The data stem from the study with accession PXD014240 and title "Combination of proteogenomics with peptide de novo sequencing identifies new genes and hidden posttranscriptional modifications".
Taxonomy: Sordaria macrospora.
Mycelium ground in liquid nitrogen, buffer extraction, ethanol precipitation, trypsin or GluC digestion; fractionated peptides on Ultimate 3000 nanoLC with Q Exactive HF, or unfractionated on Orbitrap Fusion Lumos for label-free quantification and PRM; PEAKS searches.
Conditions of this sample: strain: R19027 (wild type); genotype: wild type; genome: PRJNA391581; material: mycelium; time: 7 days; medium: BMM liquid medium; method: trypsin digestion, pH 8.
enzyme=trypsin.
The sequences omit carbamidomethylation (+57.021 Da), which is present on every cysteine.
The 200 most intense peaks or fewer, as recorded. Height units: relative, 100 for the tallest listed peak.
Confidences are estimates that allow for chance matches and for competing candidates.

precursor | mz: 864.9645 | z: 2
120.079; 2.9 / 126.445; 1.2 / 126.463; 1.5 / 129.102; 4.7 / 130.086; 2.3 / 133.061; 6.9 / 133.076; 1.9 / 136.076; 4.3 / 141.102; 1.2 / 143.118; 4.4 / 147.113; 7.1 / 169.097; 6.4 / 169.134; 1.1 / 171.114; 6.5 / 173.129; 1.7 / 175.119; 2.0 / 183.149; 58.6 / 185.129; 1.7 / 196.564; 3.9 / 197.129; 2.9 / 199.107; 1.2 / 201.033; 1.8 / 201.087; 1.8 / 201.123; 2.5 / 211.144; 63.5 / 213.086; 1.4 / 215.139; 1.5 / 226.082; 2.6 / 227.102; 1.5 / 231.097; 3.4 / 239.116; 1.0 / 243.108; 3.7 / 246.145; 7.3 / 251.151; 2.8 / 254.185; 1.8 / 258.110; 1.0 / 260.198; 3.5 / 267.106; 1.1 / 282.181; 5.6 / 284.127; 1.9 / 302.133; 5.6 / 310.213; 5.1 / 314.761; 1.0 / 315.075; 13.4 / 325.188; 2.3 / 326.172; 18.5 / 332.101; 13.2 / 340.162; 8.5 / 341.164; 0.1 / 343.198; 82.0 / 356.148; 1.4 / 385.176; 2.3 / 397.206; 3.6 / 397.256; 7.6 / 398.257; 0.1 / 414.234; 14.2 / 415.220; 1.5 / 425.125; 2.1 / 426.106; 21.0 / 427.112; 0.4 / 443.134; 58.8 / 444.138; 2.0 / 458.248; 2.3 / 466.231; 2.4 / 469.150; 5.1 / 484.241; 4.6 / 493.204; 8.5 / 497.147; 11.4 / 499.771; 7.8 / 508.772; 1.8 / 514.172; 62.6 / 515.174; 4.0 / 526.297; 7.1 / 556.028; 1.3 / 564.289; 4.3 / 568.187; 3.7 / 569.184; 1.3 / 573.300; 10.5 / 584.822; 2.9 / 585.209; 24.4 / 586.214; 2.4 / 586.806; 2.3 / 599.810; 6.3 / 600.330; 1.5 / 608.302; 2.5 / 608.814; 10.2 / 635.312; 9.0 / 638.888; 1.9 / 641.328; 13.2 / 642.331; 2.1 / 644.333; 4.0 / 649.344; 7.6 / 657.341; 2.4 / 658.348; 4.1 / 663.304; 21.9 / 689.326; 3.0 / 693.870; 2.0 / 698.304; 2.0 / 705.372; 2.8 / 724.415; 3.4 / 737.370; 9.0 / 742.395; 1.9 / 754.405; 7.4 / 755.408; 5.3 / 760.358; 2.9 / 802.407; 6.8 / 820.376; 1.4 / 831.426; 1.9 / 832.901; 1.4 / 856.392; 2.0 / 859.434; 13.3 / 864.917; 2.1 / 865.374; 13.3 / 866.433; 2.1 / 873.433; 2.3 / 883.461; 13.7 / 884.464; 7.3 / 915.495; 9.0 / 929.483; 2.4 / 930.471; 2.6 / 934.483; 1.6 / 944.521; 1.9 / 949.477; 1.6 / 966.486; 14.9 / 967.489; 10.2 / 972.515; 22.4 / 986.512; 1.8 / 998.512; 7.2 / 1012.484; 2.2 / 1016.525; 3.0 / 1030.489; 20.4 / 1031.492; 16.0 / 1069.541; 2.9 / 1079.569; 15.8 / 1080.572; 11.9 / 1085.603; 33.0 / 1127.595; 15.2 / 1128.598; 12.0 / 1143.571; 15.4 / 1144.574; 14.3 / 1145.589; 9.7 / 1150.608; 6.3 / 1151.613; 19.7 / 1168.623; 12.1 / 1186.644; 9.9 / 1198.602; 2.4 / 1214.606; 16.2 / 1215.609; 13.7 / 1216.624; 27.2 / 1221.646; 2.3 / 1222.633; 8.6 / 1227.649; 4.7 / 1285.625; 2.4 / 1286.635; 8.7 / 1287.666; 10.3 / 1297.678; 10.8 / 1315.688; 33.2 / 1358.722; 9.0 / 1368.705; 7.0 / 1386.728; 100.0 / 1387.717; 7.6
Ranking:
1. VAPEEHPVLLTEAPIN - 0.99
Elemental formula: C78H125N19O25; Mass error: +2.9 ppm; Explained intensity: 34%; Source protein: Actin (SMACR_04416, A0A8S8ZT67); Protein positions: 96-111; Precursor neutral mass: 1727.914 Da; Specificity: one end was not made by the enzyme; Order not fixed by the main ion series: V1-A2, P3-E4, E5-H6
Peak identities: [(133.061, "y1"), (246.145, "y2"), (343.198, "y3"), (414.234, "y4"), (644.333, "y6"), (171.114, "b2"), (397.206, "b4"), (663.304, "b6"), (760.358, "b7"), (859.434, "b8"), (972.515, "b9"), (1085.603, "b10"), (1186.644, "b11"), (1315.688, "b12"), (658.348, "b12^2+"), (1386.728, "b13"), (693.870, "b13^2+"), (742.395, "b14^2+"), (325.188, "y3-H2O"), (326.172, "y3-NH3"), (1168.623, "b11-H2O"), (584.822, "b11-H2O^2+"), (1297.678, "b12-H2O"), (649.344, "b12-H2O^2+"), (1368.705, "b13-H2O"), (143.118, "a2"), (635.312, "a6"), (944.521, "a9"), (282.181, "internal-API"), (284.127, "internal-TEA-H2O"), (302.133, "internal-TEA"), (310.213, "internal-PVL"), (356.148, "internal-PEE"), (415.220, "internal-LTEA"), (493.204, "internal-PEEH"), (689.326, "internal-PEEHPV")]